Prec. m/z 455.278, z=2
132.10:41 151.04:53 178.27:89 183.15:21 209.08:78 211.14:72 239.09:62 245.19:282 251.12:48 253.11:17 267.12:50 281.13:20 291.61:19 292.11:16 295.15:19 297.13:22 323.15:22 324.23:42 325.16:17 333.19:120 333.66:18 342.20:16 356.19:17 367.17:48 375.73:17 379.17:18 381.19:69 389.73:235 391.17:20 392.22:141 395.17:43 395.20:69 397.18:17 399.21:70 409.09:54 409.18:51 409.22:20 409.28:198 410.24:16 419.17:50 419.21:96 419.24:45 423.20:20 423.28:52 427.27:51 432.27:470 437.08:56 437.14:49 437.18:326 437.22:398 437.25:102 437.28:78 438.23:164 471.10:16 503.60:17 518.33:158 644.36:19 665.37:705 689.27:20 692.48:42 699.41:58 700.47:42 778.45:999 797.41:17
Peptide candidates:
#1 LPPPLM[+15.9949]LL, probability 0.45
#2 LPPPIM[+15.9949]LI, probability 0.45
I/L variants: identical fragment masses.
Fragment ions under the best match:
132.10 41 y1
151.04 53 n/a
178.27 89 n/a
183.15 21 a2
209.08 78 n/a
211.14 72 b2
239.09 62 n/a
245.19 282 y2
251.12 48 n/a
253.11 17 n/a
267.12 50 n/a
281.13 20 n/a
291.61 19 n/a
292.11 16 n/a
295.15 19 n/a
297.13 22 n/a
323.15 22 n/a
324.23 42 n/a
325.16 17 n/a
333.19 120 n/a
333.66 18 n/a
342.20 16 n/a
356.19 17 n/a
367.17 48 n/a
375.73 17 n/a
379.17 18 n/a
381.19 69 n/a
389.73 235 n/a
391.17 20 n/a
392.22 141 y3
395.17 43 n/a
395.20 69 n/a
397.18 17 n/a
399.21 70 n/a
409.09 54 n/a
409.18 51 n/a
409.22 20 n/a
409.28 198 n/a
410.24 16 n/a
419.17 50 n/a
419.21 96 n/a
419.24 45 n/a
423.20 20 n/a
423.28 52 precursor-CH4SO^2
427.27 51 n/a
432.27 470 n/a
437.08 56 n/a
437.14 49 n/a
437.18 326 n/a
437.22 398 n/a
437.25 102 n/a
437.28 78 n/a
438.23 164 n/a
471.10 16 n/a
503.60 17 n/a
518.33 158 b5
644.36 19 n/a
665.37 705 b6
689.27 20 n/a
692.48 42 n/a
699.41 58 y6
700.47 42 n/a
778.45 999 b7
797.41 17 n/a

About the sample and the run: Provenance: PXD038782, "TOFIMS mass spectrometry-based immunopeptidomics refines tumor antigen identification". Sample species: Homo sapiens. The study implements ion mobility timsTOF mass spectrometry for immunopeptidomics of HLA-presented peptides and compares it with orbitrap-based immunopeptidomics on benign and malignant primary samples of solid tissue and hematological origin. Benign tissue immunopeptidomes were used to build reference databases and to identify tumor antigens. Sample details: extract: HLA ligand immunoaffinity purification; method: Orbitrap Fusion Lumos DDA. The peptides were not produced by a protease digestion step. Fragmentation = CID.